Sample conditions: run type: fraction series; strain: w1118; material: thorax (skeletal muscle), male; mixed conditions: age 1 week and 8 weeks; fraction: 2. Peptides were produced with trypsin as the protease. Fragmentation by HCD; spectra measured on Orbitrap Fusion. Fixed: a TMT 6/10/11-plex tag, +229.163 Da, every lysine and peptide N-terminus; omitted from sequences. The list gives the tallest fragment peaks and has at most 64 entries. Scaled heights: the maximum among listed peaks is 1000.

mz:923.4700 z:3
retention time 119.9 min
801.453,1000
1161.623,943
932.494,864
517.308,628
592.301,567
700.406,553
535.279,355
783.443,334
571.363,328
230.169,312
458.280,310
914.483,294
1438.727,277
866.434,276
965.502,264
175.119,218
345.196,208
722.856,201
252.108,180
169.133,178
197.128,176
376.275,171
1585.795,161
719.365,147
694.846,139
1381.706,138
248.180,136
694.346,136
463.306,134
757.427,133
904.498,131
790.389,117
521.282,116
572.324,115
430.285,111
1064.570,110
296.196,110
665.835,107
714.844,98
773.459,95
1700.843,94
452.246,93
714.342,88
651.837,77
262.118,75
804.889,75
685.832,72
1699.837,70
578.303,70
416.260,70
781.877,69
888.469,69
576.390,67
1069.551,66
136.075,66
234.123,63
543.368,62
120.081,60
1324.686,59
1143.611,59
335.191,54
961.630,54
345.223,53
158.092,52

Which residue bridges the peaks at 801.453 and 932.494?
The residue mass of methionine (M) is 131.040, which matches the gap of 131.041.

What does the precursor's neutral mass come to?
Subtract 1.00728 from the m/z and multiply the result by 3: 2767.388 Da.

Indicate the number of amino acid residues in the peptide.
23 residues.

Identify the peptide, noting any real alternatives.
1. DIIETMHNFGGYPVVFSDTAGLR 99%

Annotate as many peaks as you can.
mz,ion
120.081,F immonium
136.075,Y immonium
158.092,y1-NH3+
169.133,internal-PV-CO
175.119,y1+
197.128,internal-PV
230.169,intact tag
234.123,internal-NF-CO
252.108,internal-HN
262.118,internal-NF
296.196,internal-PVV
345.196,b1+
345.223,y3+
416.260,y4+
430.285,a2+
458.280,b2+
517.308,y5+
535.279,b7++
543.368,a3+
571.363,b3+
592.301,b8++
665.835,b9++
685.832,b10-NH3++
694.346,b10++
694.846,b10++ M+1
700.406,b4+
714.342,b11-NH3++
714.844,b11-NH3++ M+1
719.365,y7+
722.856,b11++
773.459,a5+
783.443,b5-H2O+
801.453,b5+
866.434,y8+
904.498,a6+
914.483,b6-H2O+
932.494,b6+
965.502,y9+
1064.570,y10+
1069.551,b7+
1143.611,y11-H2O+
1161.623,y11+
1324.686,y12+
1381.706,y13+
1438.727,y14+
1585.795,y15+
1699.837,y16+
1700.843,y16+ M+1

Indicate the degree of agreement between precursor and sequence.
The expected m/z is 923.4687, making the error +1.4 ppm.